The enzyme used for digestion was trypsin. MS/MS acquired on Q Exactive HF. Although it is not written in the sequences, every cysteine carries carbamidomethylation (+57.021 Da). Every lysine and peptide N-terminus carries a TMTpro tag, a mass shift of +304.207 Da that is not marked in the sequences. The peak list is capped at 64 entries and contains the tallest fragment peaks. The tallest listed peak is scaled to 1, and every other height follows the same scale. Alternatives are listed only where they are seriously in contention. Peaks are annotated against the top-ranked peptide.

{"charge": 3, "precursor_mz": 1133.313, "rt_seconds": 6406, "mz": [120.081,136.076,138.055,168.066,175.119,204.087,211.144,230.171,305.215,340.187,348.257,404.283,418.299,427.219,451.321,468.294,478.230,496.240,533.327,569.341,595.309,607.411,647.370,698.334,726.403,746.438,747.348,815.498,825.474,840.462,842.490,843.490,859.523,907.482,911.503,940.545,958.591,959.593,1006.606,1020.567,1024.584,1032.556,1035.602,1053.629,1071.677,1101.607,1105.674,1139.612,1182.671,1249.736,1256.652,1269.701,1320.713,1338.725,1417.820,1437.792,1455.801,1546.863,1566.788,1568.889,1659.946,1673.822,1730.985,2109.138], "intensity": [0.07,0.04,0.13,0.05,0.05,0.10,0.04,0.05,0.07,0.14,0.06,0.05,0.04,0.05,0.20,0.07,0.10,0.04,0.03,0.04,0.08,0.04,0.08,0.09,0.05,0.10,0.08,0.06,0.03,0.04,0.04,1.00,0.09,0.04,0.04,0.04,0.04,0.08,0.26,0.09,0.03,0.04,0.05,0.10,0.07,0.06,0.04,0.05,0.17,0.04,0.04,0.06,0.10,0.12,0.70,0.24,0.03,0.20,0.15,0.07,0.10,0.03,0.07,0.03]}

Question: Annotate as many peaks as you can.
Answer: y1 +R at 175.119; y4 +PPV at 468.294; y5 +T at 569.341; y10 at 1006.606; y11 +V at 1105.674; y13 +GS at 1249.736; y15 +PA at 1417.820; y16 +E at 1546.863; y17 +I at 1659.946; y18 +A at 1730.985; b1 +V at 404.283; b2 +E at 533.327; b4 +GG at 647.370; b6 +PV at 843.490; b7 +P at 940.545; b8 +L at 1053.629; b9 +E at 1182.671; b10 +S at 1269.701; b12 +SV at 1455.801; b13 +L at 1568.889; b6-H2O at 825.474; b11-H2O at 1338.725; b12-H2O at 1437.792; a6 at 815.498; internal PL at 211.144; internal PLE at 340.187; internal PLES at 427.219; cleaved tag at 305.215

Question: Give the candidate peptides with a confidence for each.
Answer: VEGGPVPLESSVLVAIEPAGSVPALGVTPPVR - confident
Probable second peptide in the scan: AGDVVLVIPFQNPEEQDEGWLM[Oxidation]GVK, 3+, precursor 1132.27. Ions: y1 at 451.321; y3 at 607.411; b5 at 746.438; b6 at 859.523; b7 at 958.591; b8 at 1071.677